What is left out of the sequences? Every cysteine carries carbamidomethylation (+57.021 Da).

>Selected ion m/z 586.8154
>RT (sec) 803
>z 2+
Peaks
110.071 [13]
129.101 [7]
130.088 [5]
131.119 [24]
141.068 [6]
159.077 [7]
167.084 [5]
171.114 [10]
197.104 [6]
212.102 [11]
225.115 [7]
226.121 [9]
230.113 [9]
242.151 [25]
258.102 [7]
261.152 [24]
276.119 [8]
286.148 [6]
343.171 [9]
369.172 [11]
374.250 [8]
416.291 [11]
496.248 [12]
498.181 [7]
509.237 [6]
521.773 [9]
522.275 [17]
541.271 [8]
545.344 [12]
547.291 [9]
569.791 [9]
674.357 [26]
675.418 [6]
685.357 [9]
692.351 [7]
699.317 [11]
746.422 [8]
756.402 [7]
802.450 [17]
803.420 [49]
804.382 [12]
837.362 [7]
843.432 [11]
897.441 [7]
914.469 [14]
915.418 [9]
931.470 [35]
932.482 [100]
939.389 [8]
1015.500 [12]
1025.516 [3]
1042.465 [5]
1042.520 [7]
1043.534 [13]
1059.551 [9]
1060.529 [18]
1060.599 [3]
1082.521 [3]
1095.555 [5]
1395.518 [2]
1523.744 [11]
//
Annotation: 545.344 = y4, 802.450 = y7, 1059.551 = y9, 242.151 = b2, 130.088 = y1-NH3, 914.469 = y8-NH3, 1042.520 = y9-NH3, 521.773 = y9-NH3(2+)
Candidate sequences:
- IQEGAEELRK - confident
Modifications: none | Chemical formula: C49H85N15O18 | Error: -2.9 ppm | Cleavages seen: 4 of 9 | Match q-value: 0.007 | Residues the ladder does not order: G4-E6, E7-K10

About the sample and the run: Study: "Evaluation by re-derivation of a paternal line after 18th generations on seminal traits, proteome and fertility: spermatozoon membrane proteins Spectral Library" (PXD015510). In terms of species, the sample is from Oryctolagus cuniculus cuniculus. Sample conditions: strain: paternal line R; material: spermatozoa. Protease for the digest: trypsin. Mass spectrometer: TripleTOF 5600.